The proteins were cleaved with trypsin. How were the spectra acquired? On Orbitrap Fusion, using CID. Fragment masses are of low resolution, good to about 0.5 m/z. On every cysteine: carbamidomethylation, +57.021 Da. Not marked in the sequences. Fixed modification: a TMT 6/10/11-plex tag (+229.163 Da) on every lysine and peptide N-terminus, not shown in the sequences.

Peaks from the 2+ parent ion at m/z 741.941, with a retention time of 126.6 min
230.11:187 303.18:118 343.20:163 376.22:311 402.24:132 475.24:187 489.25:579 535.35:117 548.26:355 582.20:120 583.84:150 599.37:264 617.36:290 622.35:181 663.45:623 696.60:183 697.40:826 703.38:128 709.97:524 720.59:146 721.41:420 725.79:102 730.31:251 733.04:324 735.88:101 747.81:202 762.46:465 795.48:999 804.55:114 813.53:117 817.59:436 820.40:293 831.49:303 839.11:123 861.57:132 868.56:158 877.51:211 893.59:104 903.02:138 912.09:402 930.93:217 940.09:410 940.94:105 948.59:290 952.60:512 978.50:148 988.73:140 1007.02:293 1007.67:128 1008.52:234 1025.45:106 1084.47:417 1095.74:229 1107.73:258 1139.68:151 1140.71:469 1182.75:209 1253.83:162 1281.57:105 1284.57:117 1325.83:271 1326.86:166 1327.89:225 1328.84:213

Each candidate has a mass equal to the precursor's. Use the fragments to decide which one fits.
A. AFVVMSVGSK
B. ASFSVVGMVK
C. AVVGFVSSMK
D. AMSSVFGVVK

B, which is ASFSVVGMVK. Series b and y, matched ions: 3 for A, 16 for B, 4 for C and 6 for D.

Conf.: 99%
Labelled peaks: y(1) (376.22), y(2) (475.24), b(3) (535.35), y(8)(2+) (548.26), b(4) (622.35), y(4) (663.45), b(5)-H2O (703.38), b(5) (721.41), precursor-H2O(2+) (733.04), y(5) (762.46), b(6) (820.40), y(6) (861.57), b(7) (877.51), y(7) (948.59), b(8) (1008.52), y(8) (1095.74), b(9) (1107.73), y(9) (1182.75)